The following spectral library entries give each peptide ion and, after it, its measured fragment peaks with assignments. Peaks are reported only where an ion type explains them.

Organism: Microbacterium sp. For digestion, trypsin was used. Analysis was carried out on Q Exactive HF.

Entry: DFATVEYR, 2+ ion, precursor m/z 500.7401
(72.081 561) "immonium V"
(74.061 35) "immonium T"
(88.040 29) "a1"
(120.081 291) "immonium F"
(136.076 102) "immonium Y"
(158.092 28) "y1-17"
(175.119 166) "y1"
(201.125 45) "internal-TV"
(235.108 1000) "a2"
(263.103 281) "b2"
(321.155 38) "y2-17"
(334.138 42) "b3"
(338.181 164) "y2"
(450.199 29) "y3-17"
(566.294 106) "y4"
(667.342 247) "y5"
(720.369 43) "y6-18"
(738.379 333) "y6"
Assignment confidence: secure